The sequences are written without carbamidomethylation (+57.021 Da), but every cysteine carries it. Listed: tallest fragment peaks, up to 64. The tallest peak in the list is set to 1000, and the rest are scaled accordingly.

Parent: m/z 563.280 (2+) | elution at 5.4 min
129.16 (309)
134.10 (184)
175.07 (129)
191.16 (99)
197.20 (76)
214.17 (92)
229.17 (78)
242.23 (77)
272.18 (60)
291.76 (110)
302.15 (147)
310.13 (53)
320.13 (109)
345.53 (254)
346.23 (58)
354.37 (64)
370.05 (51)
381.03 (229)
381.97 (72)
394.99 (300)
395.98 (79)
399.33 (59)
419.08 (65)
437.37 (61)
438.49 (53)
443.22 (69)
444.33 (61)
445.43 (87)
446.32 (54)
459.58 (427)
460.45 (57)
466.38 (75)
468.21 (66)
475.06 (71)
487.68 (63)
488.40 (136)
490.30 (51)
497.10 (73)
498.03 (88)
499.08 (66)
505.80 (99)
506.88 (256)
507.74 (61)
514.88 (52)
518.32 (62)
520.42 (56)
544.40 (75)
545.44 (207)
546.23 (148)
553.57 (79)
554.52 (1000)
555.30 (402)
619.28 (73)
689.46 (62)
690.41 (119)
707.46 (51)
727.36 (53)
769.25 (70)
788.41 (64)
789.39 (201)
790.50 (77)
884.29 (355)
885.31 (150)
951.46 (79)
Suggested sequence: QLKEHAVEGD
Confidence in the match: confident, 99%
Calculated mass: 1124.5462 Da
Intensity explained: 36%
Protein: Alpha-2-HS-glycoprotein (AHSG, P02765)
Position in protein: 104-113
Neutral mass: 1124.545 Da
Peptide ends: one end was not made by the enzyme
Order not fixed by the main ion series: Q1-L2, K3-A6
Peak assignments:
129.16 (309) [none]
134.10 (184) [y1]
175.07 (129) [none]
191.16 (99) [y2]
197.20 (76) [none]
214.17 (92) [a2]
229.17 (78) [none]
242.23 (77) [b2]
272.18 (60) [none]
291.76 (110) [none]
302.15 (147) [y3-H2O]
310.13 (53) [none]
320.13 (109) [y3]
345.53 (254) [none]
346.23 (58) [none]
354.37 (64) [none]
370.05 (51) [none]
381.03 (229) [none]
381.97 (72) [none]
394.99 (300) [none]
395.98 (79) [none]
399.33 (59) [none]
419.08 (65) [y4]
437.37 (61) [none]
438.49 (53) [none]
443.22 (69) [none]
444.33 (61) [none]
445.43 (87) [none]
446.32 (54) [none]
459.58 (427) [none]
460.45 (57) [none]
466.38 (75) [none]
468.21 (66) [none]
475.06 (71) [none]
487.68 (63) [none]
488.40 (136) [none]
490.30 (51) [none]
497.10 (73) [none]
498.03 (88) [none]
499.08 (66) [none]
505.80 (99) [none]
506.88 (256) [none]
507.74 (61) [none]
514.88 (52) [none]
518.32 (62) [none]
520.42 (56) [none]
544.40 (75) [none]
545.44 (207) [none]
546.23 (148) [none]
553.57 (79) [none]
554.52 (1000) [parent-H2O^2]
555.30 (402) [none]
619.28 (73) [b5-NH3]
689.46 (62) [b6-H2O]
690.41 (119) [b6-NH3]
707.46 (51) [b6]
727.36 (53) [none]
769.25 (70) [none]
788.41 (64) [b7-H2O]
789.39 (201) [b7-NH3]
790.50 (77) [b7-NH3 isotope]
884.29 (355) [y8]
885.31 (150) [y8 isotope]
951.46 (79) [none]

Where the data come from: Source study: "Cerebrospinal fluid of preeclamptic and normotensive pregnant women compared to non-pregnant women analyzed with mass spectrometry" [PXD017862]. Taxon: Homo sapiens. Recorded for this sample: material: cerebrospinal fluid. Proteins were proteolysed with trypsin. MS/MS on Orbitrap Fusion Lumos, fragmentation by HCD. Low-resolution MS/MS; allow 0.5 m/z on fragment masses.